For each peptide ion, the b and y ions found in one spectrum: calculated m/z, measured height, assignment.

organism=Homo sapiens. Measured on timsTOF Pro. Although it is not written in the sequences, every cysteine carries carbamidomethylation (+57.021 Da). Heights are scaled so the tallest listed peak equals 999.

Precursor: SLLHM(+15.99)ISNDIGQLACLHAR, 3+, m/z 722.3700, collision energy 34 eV
{246.1561, 560} <y2>;
{314.2074, 439} <b3>;
{328.6685, 189} <y5^2>;
{356.1965, 425} <b6^2>;
{364.1870, 310} <y6^2>;
{383.2150, 344} <y3>;
{420.7291, 574} <y7^2>;
{451.2664, 257} <b4>;
{484.7584, 594} <y8^2>;
{496.2990, 797} <y4>;
{513.2691, 574} <y9^2>;
{514.2475, 621} <b9^2>;
{569.8111, 466} <y10^2>;
{570.7896, 310} <b10^2>;
{598.3018, 203} <b5>;
{599.3002, 830} <b11^2>;
{656.3297, 547} <y5>;
{663.3295, 304} <b12^2>;
{711.3858, 493} <b6>;
{719.8716, 250} <b13^2>;
{727.3668, 999} <y6>;
{727.8621, 560} <y13^2>;
{755.3901, 331} <b14^2>;
{798.4178, 364} <b7>;
{835.4055, 223} <b15^2>;
{840.4509, 391} <y7>;
{926.4512, 310} <y16^2>;
{968.5095, 452} <y8>;
{995.9955, 290} <b18^2>;
{1025.5309, 560} <y9>;
{1027.4877, 722} <b9>;
{1140.5718, 277} <b10>;
{1197.5933, 196} <b11>;
{1253.6420, 324} <y11>

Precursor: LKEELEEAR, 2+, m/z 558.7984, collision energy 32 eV
{242.1863, 126} <b2>;
{246.1561, 186} <y2>;
{371.2289, 134} <b3>;
{375.1987, 142} <y3>;
{500.2715, 94} <b4>;
{504.2412, 480} <y4>;
{613.3555, 33} <b5>;
{617.3253, 236} <y5>;
{742.3981, 63} <b6>;
{746.3679, 509} <y6>;
{871.4407, 69} <b7>;
{875.4105, 999} <y7>;
{1003.5055, 49} <y8>

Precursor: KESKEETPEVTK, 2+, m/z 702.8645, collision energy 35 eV
{248.1605, 361} <y2>;
{258.1448, 495} <b2>;
{345.1768, 999} <b3>;
{347.2289, 462} <y3>;
{473.2718, 428} <b4>;
{476.2715, 453} <y4>;
{573.3243, 395} <y5>;
{602.3144, 529} <b5>;
{674.3719, 646} <y6>;
{731.3570, 84} <b6>;
{803.4146, 395} <y7>;
{832.4047, 470} <b7>;
{932.4571, 479} <y8>;
{1058.5000, 218} <b9>;
{1147.5841, 269} <y10>;
{1157.5685, 319} <b10>;
{1258.6161, 428} <b11>;
{1276.6267, 428} <y11>

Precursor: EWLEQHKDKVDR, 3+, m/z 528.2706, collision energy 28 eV
{316.1292, 457} <b2>;
{389.2143, 627} <y3>;
{449.2487, 563} <y7^2>;
{513.2780, 670} <y8^2>;
{517.3093, 436} <y4>;
{577.7993, 500} <y9^2>;
{632.3362, 999} <y5>;
{634.3413, 786} <y10^2>;
{760.4312, 553} <y6>;
{897.4901, 340} <y7>;
{1025.5487, 436} <y8>

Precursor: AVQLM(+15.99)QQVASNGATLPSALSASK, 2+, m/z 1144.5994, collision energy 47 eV
{299.1714, 339} <b3>;
{305.1819, 458} <y3>;
{392.2140, 999} <y4>;
{412.2554, 962} <b4>;
{505.2980, 119} <y5>;
{559.2908, 367} <b5>;
{576.3351, 559} <y6>;
{663.3672, 358} <y7>;
{687.3494, 192} <b6>;
{760.4199, 568} <y8>;
{815.4080, 330} <b7>;
{873.5040, 440} <y9>;
{914.4764, 458} <b8>;
{974.5517, 238} <y10>;
{985.5135, 275} <b9>;
{1045.5887, 247} <y11>;
{1072.5455, 412} <b10>;
{1102.6102, 733} <y12>;
{1186.5885, 202} <b11>;
{1216.6532, 403} <y13>;
{1243.6100, 229} <b12>;
{1303.6852, 330} <y14>;
{1314.6471, 92} <b13>;
{1374.7223, 431} <y15>;
{1473.7908, 92} <y16>;
{1528.7788, 550} <b15>

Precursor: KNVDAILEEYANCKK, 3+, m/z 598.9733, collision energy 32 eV
{275.2078, 999} <y2>;
{342.2136, 104} <b3>;
{392.1945, 270} <y6^2>;
{435.2384, 573} <y3>;
{456.7158, 568} <y7^2>;
{457.2405, 104} <b4>;
{521.2371, 275} <y8^2>;
{528.2776, 436} <b5>;
{549.2814, 606} <y4>;
{620.3185, 275} <y5>;
{641.3617, 511} <b6>;
{754.4457, 298} <b7>;
{783.3818, 223} <y6>;
{833.9089, 346} <y14^2>;
{883.4883, 109} <b8>;
{912.4244, 47} <y7>;
{1012.5309, 62} <b9>;
{1041.4669, 232} <y8>;
{1154.5510, 47} <y9>

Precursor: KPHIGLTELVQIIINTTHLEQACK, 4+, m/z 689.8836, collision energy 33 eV
{476.2980, 682} <b4>;
{544.8268, 682} <b10^2>;
{608.8561, 682} <b11^2>;
{657.8271, 872} <y11^2>;
{665.3981, 745} <b12^2>;
{714.3692, 936} <y12^2>;
{748.3658, 159} <y6>;
{770.9113, 983} <y13^2>;
{876.4938, 999} <b8>;
{884.4747, 729} <y15^2>;
{885.4247, 840} <y7>;
{936.5513, 777} <b17^2>;
{986.4724, 349} <y8>;
{989.5778, 190} <b9>;
{1087.5200, 159} <y9>

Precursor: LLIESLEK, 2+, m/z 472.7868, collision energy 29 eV
{227.1754, 242} <b2>;
{276.1554, 224} <y2>;
{340.2595, 285} <b3>;
{389.2395, 272} <y3>;
{476.2715, 654} <y4>;
{605.3141, 999} <y5>;
{718.3981, 636} <y6>;
{831.4822, 345} <y7>

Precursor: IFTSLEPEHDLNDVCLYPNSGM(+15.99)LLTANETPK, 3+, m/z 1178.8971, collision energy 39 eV
{244.1656, 615} <y2>;
{345.2133, 500} <y3>;
{588.2988, 935} <y5>;
{639.3239, 973} <y12^2>;
{659.3359, 999} <y6>;
{691.3661, 128} <b6>;
{744.8718, 909} <y14^2>;
{760.3835, 551} <y7>;
{826.4034, 999} <y15^2>;
{873.4677, 577} <y8>;
{885.9038, 640} <b15^2>;
{942.4459, 948} <b16^2>;
{962.9608, 833} <y17^2>;
{1023.9775, 128} <b17^2>;
{1070.0084, 551} <y19^2>;
{1072.5039, 346} <b18^2>;
{1127.0299, 525} <y20^2>;
{1133.5870, 269} <y10>;
{1183.5720, 628} <y21^2>;
{1201.5521, 871} <b21^2>;
{1275.0698, 602} <b22^2>;
{1331.6118, 602} <b23^2>;
{1488.7363, 320} <y14>;
{1595.7390, 346} <b28^2>;
{1610.7697, 333} <b14>;
{1646.2628, 602} <b29^2>